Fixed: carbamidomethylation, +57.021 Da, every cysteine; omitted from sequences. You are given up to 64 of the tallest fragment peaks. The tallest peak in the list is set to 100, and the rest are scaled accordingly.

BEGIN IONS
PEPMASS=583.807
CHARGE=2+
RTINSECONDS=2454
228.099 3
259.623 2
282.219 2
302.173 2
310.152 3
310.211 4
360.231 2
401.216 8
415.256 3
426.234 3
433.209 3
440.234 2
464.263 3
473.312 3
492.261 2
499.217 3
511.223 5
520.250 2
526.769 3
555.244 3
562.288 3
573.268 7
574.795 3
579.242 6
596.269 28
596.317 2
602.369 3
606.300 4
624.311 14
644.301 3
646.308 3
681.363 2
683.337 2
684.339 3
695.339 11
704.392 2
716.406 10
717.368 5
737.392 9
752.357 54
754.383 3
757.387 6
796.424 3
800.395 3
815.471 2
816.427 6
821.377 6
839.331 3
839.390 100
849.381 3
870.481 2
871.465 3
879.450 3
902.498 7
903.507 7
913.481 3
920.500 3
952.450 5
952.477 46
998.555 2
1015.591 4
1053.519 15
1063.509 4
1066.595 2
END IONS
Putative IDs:
* LTISGVYEER: 99%
Chemical formula: C51H83N13O18
Intensity explained: 61%
Backbone bonds with an ion: 7 of 9
Precursor neutral mass: 1165.599 Da
Order taken from the database: E8-R10
Ions assigned:
302.173	internal TIS
310.211	b3-H2O
415.256	b4
433.209	y3
574.795	parent-H2O++
579.242	y4-NH3
596.269	y4
695.339	y5
716.406	b7-H2O
752.357	y6
821.377	y7-H2O
839.390	y7
952.477	y8
1053.519	y9

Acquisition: Source species: Adineta vaga. The sample: material: whole animal soluble protein extract. The protease used was trypsin. What were the spectra measured on? timsTOF Pro.